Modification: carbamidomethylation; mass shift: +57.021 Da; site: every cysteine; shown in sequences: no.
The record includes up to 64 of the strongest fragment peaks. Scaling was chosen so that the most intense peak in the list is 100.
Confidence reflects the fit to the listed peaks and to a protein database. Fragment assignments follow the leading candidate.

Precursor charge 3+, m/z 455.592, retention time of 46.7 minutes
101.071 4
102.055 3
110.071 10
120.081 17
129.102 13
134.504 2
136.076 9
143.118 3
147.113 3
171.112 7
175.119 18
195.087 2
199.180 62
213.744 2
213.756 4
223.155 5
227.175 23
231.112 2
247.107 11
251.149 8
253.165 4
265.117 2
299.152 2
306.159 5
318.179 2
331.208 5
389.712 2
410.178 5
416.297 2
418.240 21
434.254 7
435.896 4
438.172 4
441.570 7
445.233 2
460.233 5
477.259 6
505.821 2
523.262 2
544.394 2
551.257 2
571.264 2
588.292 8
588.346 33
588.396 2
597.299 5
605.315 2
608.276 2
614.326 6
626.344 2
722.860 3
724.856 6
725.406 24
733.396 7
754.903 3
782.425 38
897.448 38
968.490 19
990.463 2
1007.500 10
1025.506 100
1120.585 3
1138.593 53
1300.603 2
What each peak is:
- y1, 175.119
- y3, 331.208
- y4, 418.240
- y5, 588.346
- y6, 725.406
- y7, 782.425
- y8, 897.448
- y9, 968.490
- y10, 1025.506
- y11, 1138.593
- y12^2+, 626.344
- b2, 227.175
- y10-18, 1007.500
- y11-18, 1120.585
- a2, 199.180
- int. IG, 171.112
- int. GH, 195.087
- imm. H, 110.071
- imm. K(ac), 143.118
Top hit: LLIGADGHK(ac)SGVR
Posterior probability: 99%
Could also be: -
Modifications: acetylation on K9
Molecular formula: C59H101N19O18
Calculated mass: 1363.7572 Da
Intensity explained: 70%
Backbone bonds with an ion: 11 of 12
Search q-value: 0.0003
Neutral mass: 1363.754 Da

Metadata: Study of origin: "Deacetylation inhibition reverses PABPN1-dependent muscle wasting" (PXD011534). Species: Mus musculus. Recorded for this sample: genotype: PABPN1 knockdown (shRNA); extract: acetyl-lysine peptide enrichment. The digesting enzyme was trypsin. Data were collected on Q Exactive.